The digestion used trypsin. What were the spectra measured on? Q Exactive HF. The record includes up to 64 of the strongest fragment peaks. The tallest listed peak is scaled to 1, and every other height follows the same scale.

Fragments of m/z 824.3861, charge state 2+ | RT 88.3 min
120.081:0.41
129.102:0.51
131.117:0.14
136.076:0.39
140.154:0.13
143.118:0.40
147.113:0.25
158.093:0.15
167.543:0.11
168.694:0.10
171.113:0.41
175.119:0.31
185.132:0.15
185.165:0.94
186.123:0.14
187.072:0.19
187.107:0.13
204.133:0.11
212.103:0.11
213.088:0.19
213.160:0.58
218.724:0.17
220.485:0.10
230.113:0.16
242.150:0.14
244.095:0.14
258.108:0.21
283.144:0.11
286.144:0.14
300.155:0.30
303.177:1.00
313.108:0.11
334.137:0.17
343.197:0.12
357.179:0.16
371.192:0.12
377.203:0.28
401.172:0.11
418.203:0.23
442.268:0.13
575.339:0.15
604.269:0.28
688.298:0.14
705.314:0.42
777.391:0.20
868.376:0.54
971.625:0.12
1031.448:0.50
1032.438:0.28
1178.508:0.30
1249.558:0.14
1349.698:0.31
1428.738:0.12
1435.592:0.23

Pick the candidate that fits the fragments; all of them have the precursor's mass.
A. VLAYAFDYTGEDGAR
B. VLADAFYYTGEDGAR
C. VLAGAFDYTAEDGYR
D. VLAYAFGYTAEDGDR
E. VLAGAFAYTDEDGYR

Option B.

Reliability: 99%
Annotated peaks: {"175.119": "y1+", "303.177": "y3+", "418.203": "y4+", "604.269": "y6+", "705.314": "y7+", "868.376": "y8+", "1031.448": "y9+", "1178.508": "y10+", "1249.558": "y11+", "1435.592": "y13+", "213.160": "b2+", "158.093": "y1-NH3+", "401.172": "y4-NH3+", "688.298": "y7-NH3+", "185.165": "a2+", "187.072": "AD internal", "244.095": "DGA internal", "258.108": "ADA internal", "300.155": "LAD internal", "334.137": "DAF internal", "371.192": "LADA internal", "120.081": "F immonium", "136.076": "Y immonium"}